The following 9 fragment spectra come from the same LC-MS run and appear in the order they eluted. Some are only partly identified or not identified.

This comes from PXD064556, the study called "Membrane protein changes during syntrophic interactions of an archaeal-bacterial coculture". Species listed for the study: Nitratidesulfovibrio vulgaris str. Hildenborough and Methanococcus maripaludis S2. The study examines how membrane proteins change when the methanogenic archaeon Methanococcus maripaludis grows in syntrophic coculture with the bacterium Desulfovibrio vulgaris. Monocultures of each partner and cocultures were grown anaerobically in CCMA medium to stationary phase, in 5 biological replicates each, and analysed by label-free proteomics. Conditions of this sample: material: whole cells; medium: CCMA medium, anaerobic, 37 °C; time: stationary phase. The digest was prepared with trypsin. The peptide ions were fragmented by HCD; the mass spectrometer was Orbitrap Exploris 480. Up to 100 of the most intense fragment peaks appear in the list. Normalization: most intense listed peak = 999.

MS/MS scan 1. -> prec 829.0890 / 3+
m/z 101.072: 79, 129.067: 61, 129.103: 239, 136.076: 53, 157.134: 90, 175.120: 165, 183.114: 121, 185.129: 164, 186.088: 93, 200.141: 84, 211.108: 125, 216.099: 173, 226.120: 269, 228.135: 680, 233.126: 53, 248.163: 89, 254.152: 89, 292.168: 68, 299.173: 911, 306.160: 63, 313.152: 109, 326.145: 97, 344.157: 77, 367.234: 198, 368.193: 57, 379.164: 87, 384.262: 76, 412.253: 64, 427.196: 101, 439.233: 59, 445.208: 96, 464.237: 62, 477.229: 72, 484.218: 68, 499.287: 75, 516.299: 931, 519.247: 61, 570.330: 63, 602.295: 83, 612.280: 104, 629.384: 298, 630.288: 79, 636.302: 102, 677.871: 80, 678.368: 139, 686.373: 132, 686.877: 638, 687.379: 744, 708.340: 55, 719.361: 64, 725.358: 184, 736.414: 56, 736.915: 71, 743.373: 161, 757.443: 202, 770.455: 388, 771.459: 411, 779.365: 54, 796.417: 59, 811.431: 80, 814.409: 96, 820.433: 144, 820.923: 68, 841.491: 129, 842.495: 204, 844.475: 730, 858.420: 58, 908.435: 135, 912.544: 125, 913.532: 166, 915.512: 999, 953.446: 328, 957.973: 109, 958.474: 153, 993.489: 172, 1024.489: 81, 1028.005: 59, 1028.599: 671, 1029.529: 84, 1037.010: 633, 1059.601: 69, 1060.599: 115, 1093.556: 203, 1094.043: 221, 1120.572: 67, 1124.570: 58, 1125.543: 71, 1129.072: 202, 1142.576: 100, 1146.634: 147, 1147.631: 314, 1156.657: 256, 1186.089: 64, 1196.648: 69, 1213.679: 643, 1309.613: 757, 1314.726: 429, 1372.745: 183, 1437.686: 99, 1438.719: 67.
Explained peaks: y2 +TK 248.163, y4 +SE 464.237, y5^2 +F 306.160, y6 +N 725.358, y8 +PM 953.446, y8^2 477.229, y9 +A 1024.489, y10 +T 1125.543, y12 +PS 1309.613, y13 +K 1437.686, y13^2 719.361, y16^2 +TNY 908.435, y17^2 +V 957.973, y18^2 +A 993.489, y19^2 +S 1037.010, y20^2 +I 1093.556, y21^2 +A 1129.072, y22^2 +N 1186.089, b2 +LN 228.135, b3 +A 299.173, b4 +I 412.253, b5 +S 499.287, b6 +A 570.330, b8 +VT 770.455, y1-18 129.103, y19-18^2 1028.005, y21-17^2 1120.572, b2-17 211.108, b10-18 1029.529, a2 200.141, a4 384.262, internal TNY 379.164, imm. Y 136.076, b8+i 771.459, y17^2+i 958.474
Possible identities:
1) LNAISAVTNYKPSTAPMNFSETK picked at isotope +1: 99%
Modified residues: none
Cleavages seen: 17 of 22
Residues the ladder does not order: N9-Y10, P12-S13, P16-M17, S20-E21, T22-K23

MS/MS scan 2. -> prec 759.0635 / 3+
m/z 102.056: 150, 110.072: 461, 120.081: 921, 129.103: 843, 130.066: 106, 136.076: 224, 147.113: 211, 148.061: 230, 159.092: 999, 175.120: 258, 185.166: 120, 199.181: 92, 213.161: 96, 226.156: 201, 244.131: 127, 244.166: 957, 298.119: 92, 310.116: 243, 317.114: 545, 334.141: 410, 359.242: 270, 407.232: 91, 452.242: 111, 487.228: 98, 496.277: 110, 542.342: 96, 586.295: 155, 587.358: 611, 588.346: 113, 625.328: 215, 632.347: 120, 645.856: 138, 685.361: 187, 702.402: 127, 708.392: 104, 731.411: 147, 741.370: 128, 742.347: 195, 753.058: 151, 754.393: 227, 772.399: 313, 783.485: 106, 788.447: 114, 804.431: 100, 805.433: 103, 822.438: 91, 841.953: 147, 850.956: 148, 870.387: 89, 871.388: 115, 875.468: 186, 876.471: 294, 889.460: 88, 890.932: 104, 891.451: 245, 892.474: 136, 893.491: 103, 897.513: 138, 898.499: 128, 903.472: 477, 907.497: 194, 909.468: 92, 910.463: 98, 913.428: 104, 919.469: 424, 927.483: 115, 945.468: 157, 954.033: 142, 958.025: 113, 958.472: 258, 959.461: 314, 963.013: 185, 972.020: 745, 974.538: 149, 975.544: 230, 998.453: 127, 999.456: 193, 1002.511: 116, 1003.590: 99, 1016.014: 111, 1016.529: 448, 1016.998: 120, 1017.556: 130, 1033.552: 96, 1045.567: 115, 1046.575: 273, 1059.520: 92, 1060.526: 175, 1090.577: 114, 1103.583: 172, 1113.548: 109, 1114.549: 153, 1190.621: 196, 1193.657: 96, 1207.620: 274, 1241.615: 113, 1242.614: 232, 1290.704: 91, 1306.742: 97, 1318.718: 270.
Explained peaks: y1 +K 147.113, y2 +P 244.166, y7 909.468, y9 +GF 1113.548, y11 +GA 1241.615, b4 487.228, b5 +V 586.295, b6 +V 685.361, b7 +S 772.399, b8 +F 919.469, y1-18 129.103, y2-18 226.156, y7-18 891.451, b7-18 754.393, imm. H 110.072, imm. F 120.081, imm. Y 136.076, y9+i 1114.549, y11+i 1242.614
Possible identities:
1) NRTDVVSFLGAGFYDHHIPK picked at isotope +2: 99%
Modified residues: none
Cleavages seen: 10 of 19
Residues the ladder does not order: N1-D4, G10-A11, G12-F13, Y14-I18

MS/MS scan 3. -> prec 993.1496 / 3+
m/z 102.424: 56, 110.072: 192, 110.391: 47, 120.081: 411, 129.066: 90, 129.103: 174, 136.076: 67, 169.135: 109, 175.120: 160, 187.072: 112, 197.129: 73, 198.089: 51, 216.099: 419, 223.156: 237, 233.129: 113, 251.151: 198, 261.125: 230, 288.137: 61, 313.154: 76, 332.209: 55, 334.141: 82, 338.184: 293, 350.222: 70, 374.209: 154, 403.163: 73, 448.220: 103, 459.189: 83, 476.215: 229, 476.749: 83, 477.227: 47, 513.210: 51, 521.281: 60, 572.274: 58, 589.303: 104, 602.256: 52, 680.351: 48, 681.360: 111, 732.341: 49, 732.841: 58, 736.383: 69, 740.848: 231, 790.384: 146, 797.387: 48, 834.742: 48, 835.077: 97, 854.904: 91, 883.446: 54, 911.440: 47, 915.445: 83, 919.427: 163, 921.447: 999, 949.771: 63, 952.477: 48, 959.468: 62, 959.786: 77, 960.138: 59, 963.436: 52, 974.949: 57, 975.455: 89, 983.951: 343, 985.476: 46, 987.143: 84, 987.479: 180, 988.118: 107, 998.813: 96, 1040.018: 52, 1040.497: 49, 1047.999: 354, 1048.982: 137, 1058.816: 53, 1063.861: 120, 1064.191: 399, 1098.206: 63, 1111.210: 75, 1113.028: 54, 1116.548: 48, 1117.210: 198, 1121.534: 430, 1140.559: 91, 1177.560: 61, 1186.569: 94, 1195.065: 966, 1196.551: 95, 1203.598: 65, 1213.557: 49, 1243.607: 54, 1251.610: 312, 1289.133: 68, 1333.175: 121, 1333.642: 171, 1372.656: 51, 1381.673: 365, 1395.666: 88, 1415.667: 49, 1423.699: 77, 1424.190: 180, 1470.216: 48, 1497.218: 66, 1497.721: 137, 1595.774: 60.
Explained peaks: y1 +R 175.120, y2 +Y 338.184, y5 +ITE 681.360, y7 +RD 952.477, y7^2 476.749, y12^2 740.848, y13^2 +V 790.384, y14^2 +E 854.904, y15^2 +E 919.427, y16^2 +E 983.951, y17^2 +K 1047.999, y18^2 +F 1121.534, y19^2 +F 1195.065, y20^2 +I 1251.610, y22^2 +PY 1381.673, y22^3 921.447, b2 +TN 216.099, b3 +P 313.154, b4 +Y 476.215, b5 +I 589.303, b7 +FF 883.446, b12 1497.721, y12-17^2 732.341, y16-18^2 974.949, y18-17^2 1113.028, y22-18^2 1372.656, b2-18 198.089, b4-17 459.189, b5-17 572.274, b13-17^2 797.387, a4 448.220, prec-18^3 987.143, prec-17^3 987.479, internal PY-28 233.129, internal PY 261.125, internal PYI 374.209, internal PYIF 521.281, imm. F 120.081, imm. Y 136.076, y12-17^2+i 732.841, y16-18^2+i 975.455
Possible identities:
1) TNPYIFFKEEEVP(+15.99)GGWDRDITEYR: 55%
2) TNPYIFFKEEEVPGGW(+15.99)DRDITEYR: 20%
The peaks do not settle the modification site.

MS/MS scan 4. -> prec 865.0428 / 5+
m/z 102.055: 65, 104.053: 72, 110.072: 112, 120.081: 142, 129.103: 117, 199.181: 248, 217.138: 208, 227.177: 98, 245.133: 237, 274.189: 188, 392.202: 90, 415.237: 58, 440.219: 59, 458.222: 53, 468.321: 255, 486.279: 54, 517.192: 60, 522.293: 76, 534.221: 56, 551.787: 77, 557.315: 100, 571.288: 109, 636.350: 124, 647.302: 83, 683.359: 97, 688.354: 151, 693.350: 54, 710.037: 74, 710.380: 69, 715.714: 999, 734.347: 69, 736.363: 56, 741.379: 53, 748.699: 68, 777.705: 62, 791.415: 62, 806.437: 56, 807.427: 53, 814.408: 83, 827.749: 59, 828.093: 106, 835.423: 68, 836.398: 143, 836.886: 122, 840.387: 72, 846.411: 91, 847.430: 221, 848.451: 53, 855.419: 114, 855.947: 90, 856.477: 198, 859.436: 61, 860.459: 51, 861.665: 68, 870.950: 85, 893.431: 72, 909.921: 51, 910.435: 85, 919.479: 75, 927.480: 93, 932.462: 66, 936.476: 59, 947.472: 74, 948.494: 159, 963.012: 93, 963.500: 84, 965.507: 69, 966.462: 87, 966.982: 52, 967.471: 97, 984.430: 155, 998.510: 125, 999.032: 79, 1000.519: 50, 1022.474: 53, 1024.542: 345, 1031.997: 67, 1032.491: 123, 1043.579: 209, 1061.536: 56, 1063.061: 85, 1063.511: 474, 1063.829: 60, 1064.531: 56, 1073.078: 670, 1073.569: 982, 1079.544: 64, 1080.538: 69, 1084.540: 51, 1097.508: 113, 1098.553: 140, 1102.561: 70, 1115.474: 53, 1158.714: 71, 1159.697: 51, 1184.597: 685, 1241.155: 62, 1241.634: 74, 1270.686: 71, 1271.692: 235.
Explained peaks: y9 1043.579, y9^2 522.293, y16^2 919.479, y18^2 +PL 1024.542, y18^3 683.359, y19^2 +P 1073.078, y19^3 715.714, y26^3 963.500, b2 +ML 245.133, b3 +F 392.202, b6 +PGF 693.350, b7 +L 806.437, b9 +AA 948.494, b10 +M 1079.544, b18^2 967.471, b19^2 +E 1031.997, y1-18 129.103, b10-18 1061.536, a2 217.138, internal LFPG 415.237, internal PGFLAA 557.315, imm. E 102.055, imm. M 104.053, imm. H 110.072, imm. F 120.081, b19^2+i 1032.491, b10+i 1080.538
Possible identities:
1) MLFPGFLAAMPQKEEGDAELPPLQEGETLHPVSVEKEQK picked at isotope +1: 85%
Modified residues: none
Cleavages seen: 13 of 38
Residues the ladder does not order: M1-L2, P4-F6, P11-K13, E14-A18, P22-L23, Q24-H30, P31-K39

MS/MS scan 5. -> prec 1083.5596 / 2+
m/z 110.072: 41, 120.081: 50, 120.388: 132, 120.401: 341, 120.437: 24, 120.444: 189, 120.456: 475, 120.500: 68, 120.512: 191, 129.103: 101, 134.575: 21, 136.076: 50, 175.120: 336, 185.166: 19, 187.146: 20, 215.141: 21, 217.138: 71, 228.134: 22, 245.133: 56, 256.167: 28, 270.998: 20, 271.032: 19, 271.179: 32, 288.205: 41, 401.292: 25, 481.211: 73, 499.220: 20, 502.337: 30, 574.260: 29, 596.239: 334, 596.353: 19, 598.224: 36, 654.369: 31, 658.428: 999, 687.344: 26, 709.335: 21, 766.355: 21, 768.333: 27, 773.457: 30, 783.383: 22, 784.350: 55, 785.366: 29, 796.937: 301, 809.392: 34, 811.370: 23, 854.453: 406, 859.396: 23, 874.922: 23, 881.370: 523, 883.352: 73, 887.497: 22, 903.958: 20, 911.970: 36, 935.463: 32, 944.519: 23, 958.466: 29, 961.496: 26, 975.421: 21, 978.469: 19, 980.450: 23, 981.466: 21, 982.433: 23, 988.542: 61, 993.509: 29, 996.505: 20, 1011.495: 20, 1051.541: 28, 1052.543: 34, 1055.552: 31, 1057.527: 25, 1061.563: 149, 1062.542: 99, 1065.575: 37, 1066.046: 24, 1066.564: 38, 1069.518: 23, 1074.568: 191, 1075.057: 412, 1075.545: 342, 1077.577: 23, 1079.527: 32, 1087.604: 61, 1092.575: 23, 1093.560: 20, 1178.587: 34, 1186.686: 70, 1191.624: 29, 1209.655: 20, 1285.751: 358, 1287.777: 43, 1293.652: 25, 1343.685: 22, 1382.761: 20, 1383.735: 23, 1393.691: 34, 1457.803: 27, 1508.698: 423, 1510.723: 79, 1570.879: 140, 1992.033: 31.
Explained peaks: y1 +R 175.120, y2 +L 288.205, y3 +I 401.292, y4 +T 502.337, y6 +GV 658.428, y7 +D 773.457, y8 +N 887.497, y9 +T 988.542, y10 +V 1087.604, y11 +V 1186.686, y12 +V 1285.751, y14 +GD 1457.803, y15 +L 1570.879, y17^2 +D(+21.98)D 911.970, y18^2 +V 961.496, b2 +ML 245.133, b4 +VD(+21.98) 481.211, b5 +D 596.239, b7 +LG 766.355, b8 +D 881.370, b9 +V 980.450, b11 +VV 1178.587, b14 +TND 1508.698, b19 1992.033, y2-17 271.179, y13-18 1382.761, a2 217.138, prec-18^2 1074.568, prec-17^2 1075.057, internal TI-28 187.146, internal TI 215.141
Possible identities:
1) MLVDDLGDVVVTNDGVTILR plus a sodium ion in place of a proton (+21.982 Da), site not determined: 90%

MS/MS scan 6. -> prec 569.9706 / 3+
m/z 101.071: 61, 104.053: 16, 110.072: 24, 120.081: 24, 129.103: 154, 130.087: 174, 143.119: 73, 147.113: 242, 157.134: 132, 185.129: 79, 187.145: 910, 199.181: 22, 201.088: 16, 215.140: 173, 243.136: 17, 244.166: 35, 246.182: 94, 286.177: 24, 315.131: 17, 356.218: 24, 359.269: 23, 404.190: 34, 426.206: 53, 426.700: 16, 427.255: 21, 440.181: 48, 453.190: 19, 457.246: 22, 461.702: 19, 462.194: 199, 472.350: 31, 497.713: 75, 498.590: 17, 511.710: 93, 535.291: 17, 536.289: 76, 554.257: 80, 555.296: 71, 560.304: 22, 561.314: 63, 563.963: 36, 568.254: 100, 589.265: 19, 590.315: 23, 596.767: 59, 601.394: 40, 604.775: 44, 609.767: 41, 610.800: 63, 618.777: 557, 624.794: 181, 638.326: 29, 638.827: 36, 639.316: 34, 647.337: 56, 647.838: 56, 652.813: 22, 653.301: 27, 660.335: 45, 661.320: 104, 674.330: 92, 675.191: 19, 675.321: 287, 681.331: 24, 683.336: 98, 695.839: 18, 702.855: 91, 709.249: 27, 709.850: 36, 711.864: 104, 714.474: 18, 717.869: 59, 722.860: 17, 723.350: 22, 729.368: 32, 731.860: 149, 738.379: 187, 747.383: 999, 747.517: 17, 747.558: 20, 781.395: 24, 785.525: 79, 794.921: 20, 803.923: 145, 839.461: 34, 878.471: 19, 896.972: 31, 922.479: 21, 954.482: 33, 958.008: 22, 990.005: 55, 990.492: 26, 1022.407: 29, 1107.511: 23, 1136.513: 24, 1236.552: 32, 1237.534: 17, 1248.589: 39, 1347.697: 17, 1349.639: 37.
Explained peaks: y1 +K 147.113, y2 +V 246.182, y3 +L 359.269, y4 +I 472.350, y5 +E 601.394, y6 +I 714.474, y7 +A 785.525, y11^2 590.315, y12^2 +N 647.337, y13^2 +E 711.864, y14^2 +A 747.383, y14^3 498.590, y15^2 +L 803.923, y15^3 536.289, b2 +TL 215.140, b3 +A 286.177, b11 1107.511, b12 +E 1236.552, b13 +I 1349.639, y1-18 129.103, y1-17 130.087, y12-17^2 638.827, y13-18^2 702.855, y14-18^2 738.379, y15-18^2 794.921, b7-18 639.316, a2 187.145, prec-18^3 563.963, internal LA-28 157.134, internal LA 185.129, internal AE 201.088, internal IE 243.136, internal AEN 315.131, internal IEI 356.218, internal AIEI 427.255, y12^2+i 647.838
Possible identities:
1) TLAENAGLDAIEILVK + a calcium ion in place of two protons (+37.947 Da) (site open): 90%

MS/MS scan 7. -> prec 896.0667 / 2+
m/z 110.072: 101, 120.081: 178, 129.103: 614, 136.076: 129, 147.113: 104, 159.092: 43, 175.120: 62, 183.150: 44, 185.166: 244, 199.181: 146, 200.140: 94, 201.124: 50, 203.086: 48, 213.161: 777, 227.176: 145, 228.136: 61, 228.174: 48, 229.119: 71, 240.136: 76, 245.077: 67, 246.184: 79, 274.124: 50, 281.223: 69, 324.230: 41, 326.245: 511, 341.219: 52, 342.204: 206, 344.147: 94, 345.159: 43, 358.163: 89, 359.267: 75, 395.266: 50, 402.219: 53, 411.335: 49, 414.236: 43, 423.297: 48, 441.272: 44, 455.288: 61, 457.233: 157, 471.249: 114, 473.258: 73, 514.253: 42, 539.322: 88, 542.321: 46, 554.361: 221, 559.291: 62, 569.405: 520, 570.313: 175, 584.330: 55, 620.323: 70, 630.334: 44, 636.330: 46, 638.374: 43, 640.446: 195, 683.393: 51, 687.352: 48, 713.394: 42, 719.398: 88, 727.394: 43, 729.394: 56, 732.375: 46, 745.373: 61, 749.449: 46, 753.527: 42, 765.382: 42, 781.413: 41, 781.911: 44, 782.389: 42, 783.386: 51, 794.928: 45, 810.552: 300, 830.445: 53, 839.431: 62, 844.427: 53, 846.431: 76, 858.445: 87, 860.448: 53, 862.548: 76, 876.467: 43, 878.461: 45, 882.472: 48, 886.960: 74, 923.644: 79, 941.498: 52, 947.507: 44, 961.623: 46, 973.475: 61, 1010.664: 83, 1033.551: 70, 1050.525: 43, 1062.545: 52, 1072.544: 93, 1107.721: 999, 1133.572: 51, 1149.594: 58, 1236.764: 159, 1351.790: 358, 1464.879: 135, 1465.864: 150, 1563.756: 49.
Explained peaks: y1 +K 147.113, y2 +V 246.184, y3 +L 359.267, y5 +PI 569.405, y6 +A 640.446, y7 +L 753.527, y8 +G 810.552, y9 +L 923.644, y10 +S 1010.664, y11 +P 1107.721, y12 +E 1236.764, y13 +D 1351.790, y14 +L 1464.879, b2 +VL 213.161, b3 +L 326.245, b5 +LD 554.361, b6 +E 683.393, y1-18 129.103, y2-18 228.174, a2 185.166, internal LL-28 199.181, internal SL 201.124, internal LL 227.176, internal LD 229.119, internal DE 245.077, internal PIL 324.230, internal LLD 342.204, internal LDE 358.163, internal LAPI 395.266, internal PILV 423.297, internal LLLD 455.288, internal LLDE 471.249, internal PSLGLA 539.322
Possible identities:
1) VLLLDEPSLGLAPILVK picked at isotope +1: 99%
Modified residues: none
Cleavages seen: 14 of 16
Residues the ladder does not order: V1-L2, P13-I14

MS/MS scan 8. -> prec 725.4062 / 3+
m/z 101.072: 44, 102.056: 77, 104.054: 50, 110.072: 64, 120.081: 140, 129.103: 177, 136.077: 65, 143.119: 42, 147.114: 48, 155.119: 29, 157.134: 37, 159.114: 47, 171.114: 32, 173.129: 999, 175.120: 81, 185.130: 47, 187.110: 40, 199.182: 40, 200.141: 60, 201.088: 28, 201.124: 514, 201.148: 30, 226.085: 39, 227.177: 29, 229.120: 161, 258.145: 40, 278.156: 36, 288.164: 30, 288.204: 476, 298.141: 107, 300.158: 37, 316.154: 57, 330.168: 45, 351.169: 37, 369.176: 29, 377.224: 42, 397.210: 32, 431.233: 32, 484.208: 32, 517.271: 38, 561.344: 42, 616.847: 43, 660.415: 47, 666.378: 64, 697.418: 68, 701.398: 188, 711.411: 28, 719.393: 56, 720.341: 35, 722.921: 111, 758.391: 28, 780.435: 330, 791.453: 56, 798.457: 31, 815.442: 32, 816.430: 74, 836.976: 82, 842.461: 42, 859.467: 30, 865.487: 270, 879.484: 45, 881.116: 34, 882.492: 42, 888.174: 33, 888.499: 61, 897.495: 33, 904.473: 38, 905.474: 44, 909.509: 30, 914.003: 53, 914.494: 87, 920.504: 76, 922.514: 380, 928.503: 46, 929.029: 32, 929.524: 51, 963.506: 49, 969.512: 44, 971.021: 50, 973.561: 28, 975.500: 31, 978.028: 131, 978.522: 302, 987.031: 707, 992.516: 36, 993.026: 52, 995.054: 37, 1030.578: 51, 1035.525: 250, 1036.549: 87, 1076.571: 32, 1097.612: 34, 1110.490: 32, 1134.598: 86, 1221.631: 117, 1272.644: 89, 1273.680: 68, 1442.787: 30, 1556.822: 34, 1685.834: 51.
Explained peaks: y1 +R 175.120, y2 +I 288.204, y4 +ND 517.271, y6 +AL 701.398, y7 +D 816.430, y9 +IF 1076.571, y10^2 +R 616.847, y11^2 +V 666.378, y12^2 +I 722.921, y13^2 +D 780.435, y14^2 +I 836.976, y15^2 +G 865.487, y16^2 +N 922.514, y17^2 +E 987.031, b2 +SI 201.124, b3 +E 330.168, y16-17^2 914.003, y17-18^2 978.028, y17-17^2 978.522, b5-17 484.208, a2 173.129, prec-17^3 719.393, internal GI-28 143.119, internal AL-28 157.134, internal GI 171.114, internal AL 185.130, internal ID 229.120, internal DAL 300.158, imm. E 102.056, imm. F 120.081
Possible identities:
1) SIENGIDIVRIFDALNDIR picked at isotope +1: 90%
Modified residues: none
Cleavages seen: 14 of 18
Residues the ladder does not order: S1-I2, I11-F12, A14-L15, N16-D17

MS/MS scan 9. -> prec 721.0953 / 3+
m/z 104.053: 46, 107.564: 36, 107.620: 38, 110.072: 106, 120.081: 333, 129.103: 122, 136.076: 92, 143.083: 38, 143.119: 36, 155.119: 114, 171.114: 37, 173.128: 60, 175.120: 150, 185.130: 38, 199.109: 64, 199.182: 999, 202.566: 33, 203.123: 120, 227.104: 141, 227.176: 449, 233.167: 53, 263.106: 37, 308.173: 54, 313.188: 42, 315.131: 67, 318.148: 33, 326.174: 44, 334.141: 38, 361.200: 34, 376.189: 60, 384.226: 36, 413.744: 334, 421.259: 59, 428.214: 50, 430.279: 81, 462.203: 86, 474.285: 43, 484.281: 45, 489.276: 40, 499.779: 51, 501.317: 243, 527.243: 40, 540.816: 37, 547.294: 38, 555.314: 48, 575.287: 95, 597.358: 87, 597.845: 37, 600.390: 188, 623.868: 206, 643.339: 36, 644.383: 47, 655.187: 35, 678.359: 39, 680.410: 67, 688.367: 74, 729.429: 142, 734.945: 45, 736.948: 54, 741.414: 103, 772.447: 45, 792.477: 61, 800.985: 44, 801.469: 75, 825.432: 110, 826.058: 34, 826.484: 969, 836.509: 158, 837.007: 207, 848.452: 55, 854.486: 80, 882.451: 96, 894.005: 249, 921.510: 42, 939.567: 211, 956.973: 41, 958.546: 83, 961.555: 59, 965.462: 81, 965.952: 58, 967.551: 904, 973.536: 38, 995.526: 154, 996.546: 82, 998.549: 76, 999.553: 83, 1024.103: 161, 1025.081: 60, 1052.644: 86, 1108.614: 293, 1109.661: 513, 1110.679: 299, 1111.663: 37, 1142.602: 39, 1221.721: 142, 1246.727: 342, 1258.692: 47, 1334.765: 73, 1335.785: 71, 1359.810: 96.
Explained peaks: y1 +R 175.120, y4 +ALA 430.279, y5 +A 501.317, y6 +V 600.390, y7 +E 729.429, y8 +P 826.484, y8^2 413.744, y9 +L 939.567, y10 +L 1052.644, y11 +G 1109.661, y12 +H 1246.727, y12^2 623.868, y13 +L 1359.810, y13^2 680.410, y14^2 +L 736.948, y15^2 +Q 800.985, y16^2 +A 836.509, y17^2 +D 894.005, y18^2 +F 967.551, y19^2 +L 1024.103, b2 +LL 227.176, b4 +FD 489.276, b6 +AQ 688.367, b10 1108.614, b11 +L 1221.721, b12 +L 1334.765, y5-17 484.281, y15-17^2 792.477, y18-18^2 958.546, a2 199.182, internal AA 143.083, internal GL-28 143.119, internal GL 171.114, internal AL 185.130, internal PE-28 199.109, internal PE 227.104, internal FD 263.106, internal LHG 308.173, internal AQL 313.188, internal DAQ 315.131, internal PEV 326.174, internal FDA 334.141, internal LFD 376.189, internal LLHG 421.259, internal DAQL 428.214, internal FDAQ 462.203, imm. H 110.072, imm. F 120.081, y16^2+i 837.007
Possible identities:
1) LLFDAQLLHGLLPEVAALAR picked at isotope +1: 99%
Modified residues: none
Cleavages seen: 17 of 19
Residues the ladder does not order: A17-A19